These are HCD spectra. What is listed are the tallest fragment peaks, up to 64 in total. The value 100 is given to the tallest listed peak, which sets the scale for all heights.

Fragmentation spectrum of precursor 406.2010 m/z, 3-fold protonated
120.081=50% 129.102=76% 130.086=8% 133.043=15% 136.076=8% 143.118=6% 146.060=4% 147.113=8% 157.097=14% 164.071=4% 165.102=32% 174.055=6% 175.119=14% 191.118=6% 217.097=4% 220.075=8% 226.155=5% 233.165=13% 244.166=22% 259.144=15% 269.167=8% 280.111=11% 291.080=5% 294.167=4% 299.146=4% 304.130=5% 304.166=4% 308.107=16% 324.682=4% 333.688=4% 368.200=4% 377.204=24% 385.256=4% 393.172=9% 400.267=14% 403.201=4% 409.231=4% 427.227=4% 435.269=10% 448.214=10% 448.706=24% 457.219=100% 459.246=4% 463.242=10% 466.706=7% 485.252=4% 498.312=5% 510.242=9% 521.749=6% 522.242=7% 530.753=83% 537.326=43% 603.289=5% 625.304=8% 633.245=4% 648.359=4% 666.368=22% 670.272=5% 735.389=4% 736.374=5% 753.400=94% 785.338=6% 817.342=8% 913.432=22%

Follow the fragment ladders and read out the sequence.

Precursor (3+) at m/z 406.2010: neutral mass 1215.581 Da.

Stepping through the y ions from the C-terminus, beginning from water plus a proton (19.018):
y1 147.113: +128.095 = K
y2 244.166: +97.053 = P
y3 400.267: +156.101 = R
y4 537.326: +137.059 = H
y5 666.368: +129.042 = E
y6 753.400: +87.032 = S
y7 913.432: +160.032 = C(+57.02)
Final y -> MH+: 303.16 = a mass that would fit F + R, or M(+15.99) + R

From the N-terminus, the b series, with one proton (1.007) as its origin:
b 157.097: +156.090 = a mass that would fit R, or G + V
b 304.166: +147.069 = F

Sequence with mass gaps: {156.090}FC[Carbamidomethyl]SEHRPK.

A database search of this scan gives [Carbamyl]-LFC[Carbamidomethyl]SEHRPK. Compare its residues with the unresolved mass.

Gap 156.090 -> [Carbamyl]-L (156.090)
Whole peptide: calculated 1215.582 Da, measured 1215.581.

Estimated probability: 0.99
Fragment matches: {"147.11": "y1", "244.17": "y2", "400.27": "y3", "537.33": "y4", "269.17": "y4(2+)", "666.37": "y5", "333.69": "y5(2+)", "753.40": "y6", "377.20": "y6(2+)", "913.43": "y7", "457.22": "y7(2+)", "530.75": "y8(2+)", "157.10": "b1", "304.17": "b2", "130.09": "y1-17", "226.16": "y2-18", "648.36": "y5-18", "324.68": "y5-18(2+)", "735.39": "y6-18", "736.37": "y6-17", "368.20": "y6-18(2+)", "448.21": "y7-18(2+)", "448.71": "y7-17(2+)", "521.75": "y8-18(2+)", "522.24": "y8-17(2+)", "129.10": "a1", "280.11": "internal FC[Carbamidomethyl]-28", "294.17": "internal HR", "308.11": "internal FC[Carbamidomethyl]", "510.24": "internal SEHR", "120.08": "Imm-F", "133.04": "Imm-C(cam)"}